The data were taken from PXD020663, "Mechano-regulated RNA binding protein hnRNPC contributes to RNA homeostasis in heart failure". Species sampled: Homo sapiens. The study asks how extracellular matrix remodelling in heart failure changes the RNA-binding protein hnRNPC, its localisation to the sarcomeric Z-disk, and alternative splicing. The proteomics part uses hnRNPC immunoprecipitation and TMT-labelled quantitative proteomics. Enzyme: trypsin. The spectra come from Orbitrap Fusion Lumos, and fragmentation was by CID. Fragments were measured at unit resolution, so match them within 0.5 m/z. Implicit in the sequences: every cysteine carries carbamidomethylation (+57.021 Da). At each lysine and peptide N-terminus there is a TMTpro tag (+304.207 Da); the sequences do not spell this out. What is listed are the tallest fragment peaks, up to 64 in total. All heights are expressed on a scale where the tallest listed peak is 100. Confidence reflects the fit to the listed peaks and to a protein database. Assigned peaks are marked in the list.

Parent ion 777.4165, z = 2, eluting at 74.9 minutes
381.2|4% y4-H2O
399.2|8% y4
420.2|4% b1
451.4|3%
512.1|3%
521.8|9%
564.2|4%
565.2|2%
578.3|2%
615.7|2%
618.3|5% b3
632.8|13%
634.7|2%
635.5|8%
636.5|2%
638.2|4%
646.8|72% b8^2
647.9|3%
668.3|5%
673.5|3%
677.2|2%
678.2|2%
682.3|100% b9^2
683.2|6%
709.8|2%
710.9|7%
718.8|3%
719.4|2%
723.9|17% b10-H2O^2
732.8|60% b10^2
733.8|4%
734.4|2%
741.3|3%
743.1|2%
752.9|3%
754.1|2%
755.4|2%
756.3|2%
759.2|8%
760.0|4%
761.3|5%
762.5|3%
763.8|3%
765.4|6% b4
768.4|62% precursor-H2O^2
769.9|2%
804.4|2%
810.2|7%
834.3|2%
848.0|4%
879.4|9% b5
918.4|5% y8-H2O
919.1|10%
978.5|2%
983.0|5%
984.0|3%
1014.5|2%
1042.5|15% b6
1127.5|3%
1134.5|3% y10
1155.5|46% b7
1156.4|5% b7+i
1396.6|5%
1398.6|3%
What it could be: {"DVVFNYLHATA": "99%"}
Modified residues: only the fixed ones
Formula: C66[13C]7H109N15[15N]2O20
Monoisotopic mass: 1552.8210 Da
Precursor error: -1.7 ppm
Explained intensity: 70%
Bond coverage: 9 of 10
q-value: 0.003
Taxon: Homo sapiens
Termini: one end was not made by the enzyme
Residues whose order the peaks leave open: none